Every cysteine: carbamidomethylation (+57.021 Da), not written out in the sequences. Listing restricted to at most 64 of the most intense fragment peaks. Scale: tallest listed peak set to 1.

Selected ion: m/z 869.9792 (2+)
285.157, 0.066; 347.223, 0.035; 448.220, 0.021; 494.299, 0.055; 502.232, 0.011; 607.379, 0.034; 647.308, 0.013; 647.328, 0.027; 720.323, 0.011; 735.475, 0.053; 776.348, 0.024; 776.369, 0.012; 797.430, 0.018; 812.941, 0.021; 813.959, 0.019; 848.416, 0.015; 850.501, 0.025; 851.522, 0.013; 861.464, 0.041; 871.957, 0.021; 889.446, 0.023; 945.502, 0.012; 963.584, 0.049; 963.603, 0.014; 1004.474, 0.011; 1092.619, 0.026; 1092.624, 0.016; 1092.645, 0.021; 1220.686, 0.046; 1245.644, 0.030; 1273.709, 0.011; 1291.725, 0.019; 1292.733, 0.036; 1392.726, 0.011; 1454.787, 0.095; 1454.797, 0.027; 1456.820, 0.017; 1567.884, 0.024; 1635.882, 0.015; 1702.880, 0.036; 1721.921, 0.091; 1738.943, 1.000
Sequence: NGIYAQELDKIFLSK - 0.99
Chemical formula: C80H127N19O24 | Calculated monoisotopic mass: 1737.9301 Da | Matched intensity: 80% | Bond coverage: 12 of 14 | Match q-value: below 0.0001 | Residues the ladder does not order: L13-K15
Ion assignments:
y3: 347.223
y4: 494.299
y5: 607.379
y6: 735.475
y7: 850.501
y8: 963.584
y9: 1092.624
y10: 1220.686
y11: 1291.725
y12: 1454.787
y13: 1567.884
y14^2+: 812.941
b3: 285.157
b4: 448.220
b6: 647.308
b7: 776.348
b8: 889.446
b9: 1004.474
b11: 1245.644
b12: 1392.726
y11-H2O: 1273.709
b5-NH3: 502.232
parent-NH3^2+: 861.464
parent: 1738.943

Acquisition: The origin of the sample is Chryseobacterium nematophagum. Sample details: material: culture supernatant (secreted proteins); time: overnight culture; extract: TCA precipitation. Digest: trypsin. These spectra were measured on timsTOF HT.